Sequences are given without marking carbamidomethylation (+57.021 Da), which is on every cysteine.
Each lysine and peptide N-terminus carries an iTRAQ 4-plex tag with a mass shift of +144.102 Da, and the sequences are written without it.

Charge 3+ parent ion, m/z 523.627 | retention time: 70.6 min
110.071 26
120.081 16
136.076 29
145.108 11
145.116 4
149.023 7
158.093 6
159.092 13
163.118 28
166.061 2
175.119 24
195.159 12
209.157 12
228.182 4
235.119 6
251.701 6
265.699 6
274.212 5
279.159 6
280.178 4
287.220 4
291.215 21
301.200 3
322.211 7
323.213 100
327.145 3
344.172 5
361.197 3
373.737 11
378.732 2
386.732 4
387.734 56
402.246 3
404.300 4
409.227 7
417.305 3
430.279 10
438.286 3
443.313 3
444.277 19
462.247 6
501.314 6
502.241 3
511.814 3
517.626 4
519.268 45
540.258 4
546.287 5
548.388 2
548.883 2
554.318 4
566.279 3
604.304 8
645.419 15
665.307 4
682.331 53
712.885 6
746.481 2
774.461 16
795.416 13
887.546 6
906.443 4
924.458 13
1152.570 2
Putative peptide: KLDELYGTWR [confident, 99%]
Molecular formula: C67[13C]6H113N17[15N]2O19
Calculated mass: 1567.8602 Da
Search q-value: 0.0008
Peak labels: 323.213 (b3²⁺), 387.734 (b4²⁺), 682.331 (y5), 519.268 (y4), 136.076 (imm. Y), 175.119 (y1), 444.277 (b5²⁺), 774.461 (b4), 645.419 (b3), 159.092 (imm. W), 924.458 (y7), 795.416 (y6), 209.157 (b1²⁺), 265.699 (b2²⁺), 887.546 (b5), 158.093 (y1-NH3), 462.247 (y3), 344.172 (y2-NH3), 665.307 (y5-NH3), 517.626 (precursor-H2O³⁺), 554.318 (b7²⁺), 906.443 (y7-H2O), 502.241 (y4-NH3), 361.197 (y2), 417.305 (b1), 1152.570 (y9), 378.732 (b4-H2O²⁺)

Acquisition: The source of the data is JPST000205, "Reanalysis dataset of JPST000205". organism=Homo sapiens. Sample details: strain: HCT116; material: cells; health: colorectal cancer; itraq mix: metastatic clone (116, 117) vs non-metastatic parent clone (114, 115). Cleavage enzyme: trypsin. The experiment used LTQ Orbitrap Velos as its mass spectrometer.